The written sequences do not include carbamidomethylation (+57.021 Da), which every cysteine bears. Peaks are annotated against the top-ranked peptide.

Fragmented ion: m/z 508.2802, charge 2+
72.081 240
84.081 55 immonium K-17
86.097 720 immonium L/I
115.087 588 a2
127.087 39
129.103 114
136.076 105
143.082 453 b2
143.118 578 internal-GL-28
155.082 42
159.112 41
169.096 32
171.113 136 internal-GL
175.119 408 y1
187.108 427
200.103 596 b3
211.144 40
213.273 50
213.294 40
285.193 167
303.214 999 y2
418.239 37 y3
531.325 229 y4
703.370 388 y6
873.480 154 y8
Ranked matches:
#1 AAGLGDLDKR - confident, 99%
Calculated monoisotopic mass: 1014.5458 Da | Error: +0.0 ppm | Share of listed intensity explained: 80% | Measured neutral mass: 1014.546 Da

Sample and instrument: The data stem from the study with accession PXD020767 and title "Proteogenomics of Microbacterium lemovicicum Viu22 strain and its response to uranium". Taxonomy: Microbacterium sp. LEw-1055. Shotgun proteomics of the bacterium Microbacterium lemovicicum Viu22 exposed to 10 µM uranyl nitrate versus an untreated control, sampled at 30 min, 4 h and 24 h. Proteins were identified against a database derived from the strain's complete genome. Conditions of this sample: strain: Viu22. Digested with trypsin. The instrument in this experiment was Q Exactive HF.